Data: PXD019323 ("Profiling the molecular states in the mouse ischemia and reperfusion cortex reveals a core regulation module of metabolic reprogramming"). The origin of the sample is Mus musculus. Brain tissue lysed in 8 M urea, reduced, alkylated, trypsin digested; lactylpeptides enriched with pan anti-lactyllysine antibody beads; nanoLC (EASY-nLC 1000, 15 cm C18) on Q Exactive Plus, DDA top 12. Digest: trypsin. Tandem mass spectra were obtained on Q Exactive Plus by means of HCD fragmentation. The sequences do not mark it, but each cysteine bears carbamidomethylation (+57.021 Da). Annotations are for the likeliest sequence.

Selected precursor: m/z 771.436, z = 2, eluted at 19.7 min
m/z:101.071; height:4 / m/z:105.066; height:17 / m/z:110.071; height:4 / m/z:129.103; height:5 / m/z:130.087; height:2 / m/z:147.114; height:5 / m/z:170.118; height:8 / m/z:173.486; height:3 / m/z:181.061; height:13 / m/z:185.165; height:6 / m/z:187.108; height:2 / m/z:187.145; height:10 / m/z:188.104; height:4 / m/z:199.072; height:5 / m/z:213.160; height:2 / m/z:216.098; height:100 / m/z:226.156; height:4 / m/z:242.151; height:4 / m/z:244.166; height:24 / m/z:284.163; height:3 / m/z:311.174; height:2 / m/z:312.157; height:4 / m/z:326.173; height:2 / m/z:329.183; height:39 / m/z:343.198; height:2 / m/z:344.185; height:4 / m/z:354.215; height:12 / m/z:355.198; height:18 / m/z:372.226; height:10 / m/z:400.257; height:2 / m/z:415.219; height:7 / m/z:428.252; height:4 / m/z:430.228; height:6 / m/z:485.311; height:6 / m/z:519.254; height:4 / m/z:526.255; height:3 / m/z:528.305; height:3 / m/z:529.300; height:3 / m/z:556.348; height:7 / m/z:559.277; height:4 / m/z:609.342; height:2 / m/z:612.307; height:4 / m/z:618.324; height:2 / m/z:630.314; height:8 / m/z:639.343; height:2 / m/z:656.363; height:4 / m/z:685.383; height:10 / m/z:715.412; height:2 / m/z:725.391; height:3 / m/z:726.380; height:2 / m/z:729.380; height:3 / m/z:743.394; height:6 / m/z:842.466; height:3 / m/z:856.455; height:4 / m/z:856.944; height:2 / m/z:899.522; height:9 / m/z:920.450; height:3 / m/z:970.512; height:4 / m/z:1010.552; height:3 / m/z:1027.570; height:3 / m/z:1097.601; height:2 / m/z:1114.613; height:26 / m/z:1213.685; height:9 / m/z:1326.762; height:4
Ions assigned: 101.071 (Imm-Q), 129.103 (y1-H2O), 130.087 (y1-NH3), 147.114 (y1), 185.165 (int. LV-CO), 187.108 (int. VS), 188.104 (a2), 199.072 (b2-NH3), 213.160 (int. LV), 216.098 (b2), 226.156 (y2-H2O), 242.151 (int. QL), 244.166 (y2), 311.174 (b3-H2O), 312.157 (b3-NH3), 326.173 (int. K(hib)E-H2O), 329.183 (b3), 343.198 (y6 2+), 344.185 (int. K(hib)E), 354.215 (y3-H2O), 355.198 (y3-NH3), 372.226 (y3), 400.257 (a4), 415.219 (int. K(hib)EA), 428.252 (b4), 430.228 (int. SQK(hib)), 485.311 (y4), 528.305 (int. K(hib)EAI), 529.300 (int. VSQK(hib)), 556.348 (y5), 559.277 (int. SQK(hib)E), 685.383 (y6), 899.522 (y7), 1010.552 (y8-NH3), 1027.570 (y8), 1114.613 (y9), 1213.685 (y10), 1326.762 (y11)
Match: SQLVSQK(hib)EAIQPK
Certainty: 0.90
Alternative assignments: none
PTMs: hydroxyisobutyrylation on K7
Calculated mass: 1540.8461 Da
Bond coverage: 11 of 12
Protein: Unconventional myosin-Va (Myo5a, Q99104)
Location: 1271-1283
Species: Mus musculus
Neutral mass: 1540.857 Da
Order taken from the database: S1-Q2